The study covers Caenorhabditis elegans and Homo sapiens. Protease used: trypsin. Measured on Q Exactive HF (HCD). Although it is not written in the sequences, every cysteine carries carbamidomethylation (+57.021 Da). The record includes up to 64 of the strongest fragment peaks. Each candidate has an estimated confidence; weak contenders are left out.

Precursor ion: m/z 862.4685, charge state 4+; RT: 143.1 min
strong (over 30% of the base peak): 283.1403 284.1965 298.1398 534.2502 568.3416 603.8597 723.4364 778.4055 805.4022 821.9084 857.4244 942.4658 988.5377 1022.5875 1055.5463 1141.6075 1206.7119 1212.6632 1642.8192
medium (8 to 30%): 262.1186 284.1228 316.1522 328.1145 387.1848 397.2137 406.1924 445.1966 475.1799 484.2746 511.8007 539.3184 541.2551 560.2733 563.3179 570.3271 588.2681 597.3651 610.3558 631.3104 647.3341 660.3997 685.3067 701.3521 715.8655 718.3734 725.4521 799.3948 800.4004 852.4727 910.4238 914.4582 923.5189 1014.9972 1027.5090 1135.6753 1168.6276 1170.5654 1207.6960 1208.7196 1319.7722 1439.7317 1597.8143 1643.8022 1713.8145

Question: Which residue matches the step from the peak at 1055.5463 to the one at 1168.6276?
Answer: gap=113.0813; residue=leucine or isoleucine (L/I); residue mass=113.0841

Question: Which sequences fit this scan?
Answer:
- LAVAELKPEAIALVDSIAPDDFILHSALGASDGK (confidence 99%)

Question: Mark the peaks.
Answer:
| m/z | ion |
|---|---|
| 406.1924 | y4 |
| 534.2502 | y6 |
| 647.3341 | y7 |
| 718.3734 | y8 |
| 805.4022 | y9 |
| 942.4658 | y10 |
| 1055.5463 | y11 |
| 1168.6276 | y12 |
| 715.8655 | y14^2+ |
| 1642.8192 | y16 |
| 821.9084 | y16^2+ |
| 1713.8145 | y17 |
| 857.4244 | y17^2+ |
| 1014.9972 | y20^2+ |
| 988.5377 | y29^3+ |
| 284.1965 | b3 |
| 484.2746 | b5 |
| 597.3651 | b6 |
| 725.4521 | b7 |
| 1022.5875 | b10 |
| 511.8007 | b10^2+ |
| 1135.6753 | b11 |
| 568.3416 | b11^2+ |
| 1206.7119 | b12 |
| 603.8597 | b12^2+ |
| 1319.7722 | b13 |
| 660.3997 | b13^2+ |
| 701.3521 | y8-NH3 |
| 284.1228 | APD internal |
| 298.1398 | PEA internal |
| 316.1522 | DSI internal |
| 328.1145 | PDD internal |
| 387.1848 | DSIA internal |
| 475.1799 | PDDF internal |
| 588.2681 | PDDFI internal |

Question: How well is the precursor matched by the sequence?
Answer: Theoretical m/z 862.4659; mass error +3.0 ppm.